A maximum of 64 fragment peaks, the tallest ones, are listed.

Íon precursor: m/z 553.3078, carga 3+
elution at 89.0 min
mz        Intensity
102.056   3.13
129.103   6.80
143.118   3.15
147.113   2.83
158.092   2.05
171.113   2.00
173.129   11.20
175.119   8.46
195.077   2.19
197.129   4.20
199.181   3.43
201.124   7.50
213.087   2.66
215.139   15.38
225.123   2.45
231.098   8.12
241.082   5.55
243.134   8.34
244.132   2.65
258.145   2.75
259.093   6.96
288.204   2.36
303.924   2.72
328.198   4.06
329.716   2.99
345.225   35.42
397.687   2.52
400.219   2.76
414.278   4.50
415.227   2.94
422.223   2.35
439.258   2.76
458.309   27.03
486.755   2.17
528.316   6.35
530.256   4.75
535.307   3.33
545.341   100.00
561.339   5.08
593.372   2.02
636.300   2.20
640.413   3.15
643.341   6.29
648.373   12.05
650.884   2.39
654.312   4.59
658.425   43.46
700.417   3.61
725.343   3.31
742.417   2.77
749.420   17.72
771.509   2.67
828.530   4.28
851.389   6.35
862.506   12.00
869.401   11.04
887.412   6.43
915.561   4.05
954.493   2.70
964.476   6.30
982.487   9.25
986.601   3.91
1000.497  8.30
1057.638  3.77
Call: EEVDKAASGLLSIGLR
Estimated confidence: 99%
Next best: none
Modified residues: none | Calculated monoisotopic mass: 1656.9046 Da | Precursor error: -1.9 ppm | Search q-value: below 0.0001 | From protein: Medium-chain acyl-CoA ligase ACSF2, mitochondrial (Acsf2, Q8VCW8) | Position in protein: 107-122 | Protein's organism: Mus musculus | Residues whose order the peaks leave open: none
Annotation: 175.12 is y1, 288.20 is y2, 345.23 is y3, 458.31 is y4, 545.34 is y5, 658.43 is y6, 329.72 is y6²⁺, 771.51 is y7, 828.53 is y8, 915.56 is y9, 986.60 is y10, 1057.64 is y11, 593.37 is y12²⁺, 650.88 is y13²⁺, 700.42 is y14²⁺, 259.09 is b2, 887.41 is b9, 1000.50 is b10, 158.09 is y1-NH3, 328.20 is y3-NH3, 528.32 is y5-NH3, 640.41 is y6-H2O, 241.08 is b2-H2O, 654.31 is b6-H2O, 725.34 is b7-H2O, 869.40 is b9-H2O, 982.49 is b10-H2O, 102.06 is a1, 231.10 is a2, 143.12 is internal-GL-CO, 171.11 is internal-GL, 173.13 is internal-LS-CO, 201.12 is internal-LS, 244.13 is internal-DK, 258.15 is internal-SGL
Probable second peptide in the scan: ELLTSFGPLK/2 at m/z 552.82, with 147.11 is y1, 243.13 is b2, 561.34 is y5, 648.37 is y6, 749.42 is y7, 862.51 is y8

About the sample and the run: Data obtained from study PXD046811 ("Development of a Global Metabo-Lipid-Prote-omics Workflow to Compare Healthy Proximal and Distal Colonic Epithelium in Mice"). Species of origin: Mus musculus. Sample details: genotype: wild type; health: healthy. Proteolytic enzyme: trypsin. Instrument: Q Exactive HF-X; fragmentation: HCD.